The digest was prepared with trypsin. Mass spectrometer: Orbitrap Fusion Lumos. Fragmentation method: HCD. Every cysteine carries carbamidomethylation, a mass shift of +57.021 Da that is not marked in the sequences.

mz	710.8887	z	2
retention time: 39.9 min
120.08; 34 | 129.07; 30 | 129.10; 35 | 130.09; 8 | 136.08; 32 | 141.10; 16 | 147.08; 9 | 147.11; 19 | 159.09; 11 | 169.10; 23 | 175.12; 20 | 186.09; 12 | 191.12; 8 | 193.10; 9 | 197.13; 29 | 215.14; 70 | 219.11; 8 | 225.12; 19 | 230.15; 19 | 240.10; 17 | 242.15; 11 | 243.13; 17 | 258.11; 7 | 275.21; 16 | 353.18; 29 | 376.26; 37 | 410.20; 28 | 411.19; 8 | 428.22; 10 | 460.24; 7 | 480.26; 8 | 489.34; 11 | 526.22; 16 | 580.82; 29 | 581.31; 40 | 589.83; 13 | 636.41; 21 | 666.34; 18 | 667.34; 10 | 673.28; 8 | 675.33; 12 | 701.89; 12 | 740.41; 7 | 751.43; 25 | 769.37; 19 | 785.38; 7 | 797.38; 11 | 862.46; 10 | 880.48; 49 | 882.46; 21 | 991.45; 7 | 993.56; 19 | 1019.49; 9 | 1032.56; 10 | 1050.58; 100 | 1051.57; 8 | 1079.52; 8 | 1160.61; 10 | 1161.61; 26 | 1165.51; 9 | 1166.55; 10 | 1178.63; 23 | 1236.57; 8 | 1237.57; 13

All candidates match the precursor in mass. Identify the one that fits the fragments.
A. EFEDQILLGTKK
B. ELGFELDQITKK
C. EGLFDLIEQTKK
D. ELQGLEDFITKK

D, peptide ELQGLEDFITKK. How many b and y ions does each candidate match? 3 for A, 7 for B, 4 for C and 14 for D.

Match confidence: 99%
Fragment assignments: 1050.58 [y9], 215.14 [a2], 880.48 [y7], 581.31 [y10-NH3++], 376.26 [y3], 129.10 [y1-H2O], 120.08 [immonium F], 580.82 [y10-H2O++], 353.18 [b3-H2O], 410.20 [b4-H2O], 1161.61 [y10-NH3], 751.43 [y6], 1178.63 [y10], 636.41 [y5], 230.15 [internal TK], 993.56 [y8], 147.11 [y1], 225.12 [b2-H2O], 243.13 [b2], 275.21 [y2], 589.83 [y10++], 701.89 [precursor-H2O++], 186.09 [internal QG], 489.34 [y4], 242.15 [internal LQ], 862.46 [y7-H2O], 1032.56 [y9-H2O], 1160.61 [y10-H2O], 428.22 [b4], 130.09 [y1-NH3], 411.19 [b4-NH3], 785.38 [b7]